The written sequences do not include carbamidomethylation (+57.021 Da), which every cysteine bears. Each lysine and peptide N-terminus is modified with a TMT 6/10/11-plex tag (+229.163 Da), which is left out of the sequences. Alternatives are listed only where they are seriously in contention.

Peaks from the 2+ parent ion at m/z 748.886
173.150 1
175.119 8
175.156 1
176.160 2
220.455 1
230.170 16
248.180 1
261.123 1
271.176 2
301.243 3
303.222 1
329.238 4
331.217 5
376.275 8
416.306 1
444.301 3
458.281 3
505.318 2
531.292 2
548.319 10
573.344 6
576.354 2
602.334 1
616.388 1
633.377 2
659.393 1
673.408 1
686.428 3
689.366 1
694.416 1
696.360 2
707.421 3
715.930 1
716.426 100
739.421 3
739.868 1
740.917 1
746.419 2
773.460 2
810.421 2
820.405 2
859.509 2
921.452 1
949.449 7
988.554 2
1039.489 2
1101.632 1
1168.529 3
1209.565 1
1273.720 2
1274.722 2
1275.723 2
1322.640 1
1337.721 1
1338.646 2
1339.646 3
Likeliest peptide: VEGSSMEPYIR
Conf.: very strong
Molecular formula: C62[13C]4H106N15[15N]O21S; Share of listed intensity explained: 27%; Backbone bonds with an ion: 8 of 10; From protein: Helix-turn-helix transcriptional regulator (DQK91_01655, A0A6P1ZLK0); Taxon: Oceanidesulfovibrio marinus; Precursor neutral mass: 1495.757 Da
Fragment assignments: y1 (175.119), whole tag (230.170), y2-NH3 (271.176), a1 (301.243), b1 (329.238), b2 (458.281), y4-NH3 (531.292), y4 (548.319), b4 (602.334), b5 (689.366), b6 (820.405), a7 (921.452), b7 (949.449), y9 (1039.489), y10 (1168.529), b9 (1209.565), b10 (1322.640)

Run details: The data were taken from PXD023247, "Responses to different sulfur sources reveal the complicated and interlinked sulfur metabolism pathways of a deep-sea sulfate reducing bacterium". The sample was prepared from Oceanidesulfovibrio marinus. Enzyme: trypsin. These are HCD spectra acquired on Q Exactive Plus.